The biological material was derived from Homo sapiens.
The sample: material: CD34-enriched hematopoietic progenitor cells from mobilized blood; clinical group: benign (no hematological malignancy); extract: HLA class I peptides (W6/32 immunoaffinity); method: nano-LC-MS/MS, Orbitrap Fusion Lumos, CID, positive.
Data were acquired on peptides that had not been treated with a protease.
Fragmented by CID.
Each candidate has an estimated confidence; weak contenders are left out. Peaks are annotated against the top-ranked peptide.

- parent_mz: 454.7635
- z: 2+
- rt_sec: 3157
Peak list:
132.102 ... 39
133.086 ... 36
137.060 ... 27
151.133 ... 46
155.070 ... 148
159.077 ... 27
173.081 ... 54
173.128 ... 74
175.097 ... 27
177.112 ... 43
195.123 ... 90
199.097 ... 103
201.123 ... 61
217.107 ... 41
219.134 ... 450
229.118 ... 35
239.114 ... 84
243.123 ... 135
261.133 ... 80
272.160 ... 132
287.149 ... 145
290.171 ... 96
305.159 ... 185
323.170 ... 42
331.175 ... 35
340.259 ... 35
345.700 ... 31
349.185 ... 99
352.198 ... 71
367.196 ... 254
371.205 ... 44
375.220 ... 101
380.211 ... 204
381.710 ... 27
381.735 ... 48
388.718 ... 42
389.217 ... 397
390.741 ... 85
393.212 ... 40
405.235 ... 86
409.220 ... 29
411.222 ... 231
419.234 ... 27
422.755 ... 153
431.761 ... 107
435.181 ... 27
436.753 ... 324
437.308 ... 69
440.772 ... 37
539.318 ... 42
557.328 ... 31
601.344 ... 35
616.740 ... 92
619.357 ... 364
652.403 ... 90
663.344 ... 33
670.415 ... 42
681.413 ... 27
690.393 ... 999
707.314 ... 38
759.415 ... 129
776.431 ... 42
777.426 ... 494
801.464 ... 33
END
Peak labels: 132.102 y1, 159.077 int. AS, 201.123 y2-H2O, 219.134 y2, 239.114 b2, 272.160 y3-H2O, 290.171 y3, 345.700 b7^2, 352.198 b3, 380.211 b8-H2O^2, 389.217 b8^2, 409.220 b4, 539.318 y6-H2O, 557.328 y6, 601.344 b6-H2O, 619.357 b6, 652.403 y7-H2O, 670.415 y7, 690.393 b7, 759.415 b8-H2O, 777.426 b8
Possible identities:
1) THLGPLASL (confidence 99%)
Mods: none
Calculated monoisotopic mass: 907.5127 Da
Precursor error: -0.3 ppm
Backbone bonds with an ion: 6 of 8
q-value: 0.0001
Protein's organism: Homo sapiens
Neutral mass: 907.512 Da
Stretches of unproven order: T1-H2, P5-L6